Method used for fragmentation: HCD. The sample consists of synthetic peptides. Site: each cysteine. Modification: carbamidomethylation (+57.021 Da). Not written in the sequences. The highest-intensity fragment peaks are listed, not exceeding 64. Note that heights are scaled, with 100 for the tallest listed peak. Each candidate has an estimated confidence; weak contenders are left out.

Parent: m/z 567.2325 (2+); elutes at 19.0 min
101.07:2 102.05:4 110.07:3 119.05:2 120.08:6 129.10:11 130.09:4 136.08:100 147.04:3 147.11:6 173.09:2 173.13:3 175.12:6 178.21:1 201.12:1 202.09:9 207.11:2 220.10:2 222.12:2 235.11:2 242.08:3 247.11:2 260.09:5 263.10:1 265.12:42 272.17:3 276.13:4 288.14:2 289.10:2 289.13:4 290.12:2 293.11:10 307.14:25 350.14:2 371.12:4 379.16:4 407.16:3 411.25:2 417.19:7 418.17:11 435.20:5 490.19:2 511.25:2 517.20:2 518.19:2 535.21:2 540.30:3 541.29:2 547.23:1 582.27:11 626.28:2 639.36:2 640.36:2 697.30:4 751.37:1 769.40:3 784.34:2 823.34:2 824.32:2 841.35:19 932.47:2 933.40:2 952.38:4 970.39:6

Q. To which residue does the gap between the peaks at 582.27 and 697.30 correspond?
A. A gap of 115.03 fits aspartate (D), residue mass 115.03.

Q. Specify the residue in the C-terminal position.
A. K, lysine.

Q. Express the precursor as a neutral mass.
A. The calculation (m/z − 1.00728) × 2 returns 1132.450 Da.

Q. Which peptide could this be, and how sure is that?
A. YEGSDFQCK
Estimated probability: 0.99

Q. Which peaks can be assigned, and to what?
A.
136.08 immonium Y
265.12 a2
307.14 y2
841.35 y7
418.17 y3-17
129.10 y1-18
582.27 y4
293.11 b2
417.19 y3-18
147.11 y1
970.39 y8
120.08 immonium F
435.20 y3
260.09 int GSD
697.30 y5
102.05 immonium E
952.38 y8-18
130.09 y1-17
276.13 int FQ
289.13 y2-18
407.16 int GSDF
242.08 int GSD-18
784.34 y6
290.12 y2-17
101.07 immonium Q
350.14 b3
289.10 int QC
823.34 y7-18
824.32 y7-17
235.11 int DF-28
263.10 int DF

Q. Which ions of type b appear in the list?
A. b2 and b3.

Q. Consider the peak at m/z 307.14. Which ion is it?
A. At m/z 307.14: y2, corresponding to the last 2 residues (CK), charge 1+.

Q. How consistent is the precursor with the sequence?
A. Referenced to the computed m/z of 567.2320, the error is +0.8 ppm.